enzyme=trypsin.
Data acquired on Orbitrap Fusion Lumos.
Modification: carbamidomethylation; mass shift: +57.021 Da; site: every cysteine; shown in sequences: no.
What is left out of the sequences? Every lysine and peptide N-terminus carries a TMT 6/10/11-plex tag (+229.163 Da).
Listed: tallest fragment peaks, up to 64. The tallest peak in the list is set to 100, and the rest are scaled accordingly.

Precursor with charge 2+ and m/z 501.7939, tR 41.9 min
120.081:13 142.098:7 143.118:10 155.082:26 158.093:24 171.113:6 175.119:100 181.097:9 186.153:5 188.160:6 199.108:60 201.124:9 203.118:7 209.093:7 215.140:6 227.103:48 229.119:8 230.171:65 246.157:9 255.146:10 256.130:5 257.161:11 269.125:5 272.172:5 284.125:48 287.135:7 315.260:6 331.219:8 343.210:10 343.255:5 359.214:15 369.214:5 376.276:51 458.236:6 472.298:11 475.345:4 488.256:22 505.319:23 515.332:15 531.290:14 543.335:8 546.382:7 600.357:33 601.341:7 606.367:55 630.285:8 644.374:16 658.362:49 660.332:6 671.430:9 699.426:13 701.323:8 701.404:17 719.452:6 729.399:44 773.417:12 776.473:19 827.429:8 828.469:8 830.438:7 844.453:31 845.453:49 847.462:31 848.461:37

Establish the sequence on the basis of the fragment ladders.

The neutral mass of the precursor (m/z 501.7939, 2+) is 1001.573 Da.

The y ions, taken from the C-terminus, build up from water plus a proton (19.018):
y1 175.119: +156.101 = R
y 515.332: +340.213 = an open gap
y 644.374: +129.042 = E
Mass difference, last y ion to MH+: 358.21 = E with the terminal +229.16

b-ion series, N-terminus onward, starting at 1.007 (a proton):
b1 359.214: +358.207 = E with the terminal +229.16
b2 488.256: +129.042 = E
b3 601.341: +113.085 = L/I
b4 658.362: +57.021 = G
b5 729.399: +71.037 = A
b6 828.469: +99.070 = V
Step from the last b ion to MH+ less water: 156.10 = R

It matches EELGAVR, which is 1001.571 Da by calculation. The ladders do not distinguish L from I.

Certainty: 0.98
Peaks accounted for: 175.119 -> y(1); 515.332 -> y(5); 644.374 -> y(6); 359.214 -> b(1); 488.256 -> b(2); 601.341 -> b(3); 658.362 -> b(4); 729.399 -> b(5); 828.469 -> b(6); 158.093 -> y(1)-17; 257.161 -> y(2)-17; 331.219 -> a(1); 701.404 -> a(5); 230.171 -> tag ion
Probably co-isolated: LEAGVER (2+, m/z 501.79): 472.298 -> b(2); 531.290 -> y(5); 543.335 -> b(3); 600.357 -> b(4); 660.332 -> y(6); 699.426 -> b(5)